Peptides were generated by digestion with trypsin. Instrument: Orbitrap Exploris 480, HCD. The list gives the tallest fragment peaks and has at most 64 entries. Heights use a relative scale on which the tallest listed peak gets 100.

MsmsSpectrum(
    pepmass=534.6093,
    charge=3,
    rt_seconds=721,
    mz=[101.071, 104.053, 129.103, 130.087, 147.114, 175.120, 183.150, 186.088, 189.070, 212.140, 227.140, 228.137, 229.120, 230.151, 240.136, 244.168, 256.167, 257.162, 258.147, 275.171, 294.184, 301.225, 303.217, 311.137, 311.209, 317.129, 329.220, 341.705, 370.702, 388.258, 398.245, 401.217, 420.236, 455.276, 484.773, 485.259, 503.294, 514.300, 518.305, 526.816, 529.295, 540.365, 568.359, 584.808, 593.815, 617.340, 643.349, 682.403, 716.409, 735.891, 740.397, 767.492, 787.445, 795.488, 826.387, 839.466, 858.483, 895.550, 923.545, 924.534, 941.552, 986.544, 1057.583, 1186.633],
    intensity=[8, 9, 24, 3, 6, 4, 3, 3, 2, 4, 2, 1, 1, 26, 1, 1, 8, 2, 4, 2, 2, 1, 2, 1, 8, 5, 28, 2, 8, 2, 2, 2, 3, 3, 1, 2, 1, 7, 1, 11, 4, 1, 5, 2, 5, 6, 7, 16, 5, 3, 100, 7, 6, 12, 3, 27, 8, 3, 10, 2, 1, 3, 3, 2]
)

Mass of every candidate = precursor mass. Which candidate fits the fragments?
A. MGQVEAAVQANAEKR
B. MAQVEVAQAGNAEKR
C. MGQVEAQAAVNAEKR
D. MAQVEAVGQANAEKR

C, i.e. MGQVEAQAAVNAEKR.

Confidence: 99%
Annotated peaks: {"175.120": "y(1)", "303.217": "y(2)", "503.294": "y(4)", "617.340": "y(5)", "716.409": "y(6)", "787.445": "y(7)", "858.483": "y(8)", "986.544": "y(9)", "1057.583": "y(10)", "529.295": "y(10)++", "1186.633": "y(11)", "593.815": "y(11)++", "643.349": "y(12)++", "735.891": "y(14)++", "189.070": "b(2)", "317.129": "b(3)", "484.773": "y(9)-H2O++", "485.259": "y(9)-NH3++", "584.808": "y(11)-H2O++", "101.071": "immonium Q", "104.053": "immonium M"}
Probable co-eluting peptide: RLANLNLQK/2 at m/z 535.33, with y(1) 147.114, y(2) 275.171, y(3) 388.258, b(4) 455.276, b(5) 568.359, b(6) 682.403, b(7) 795.488, b(8) 923.545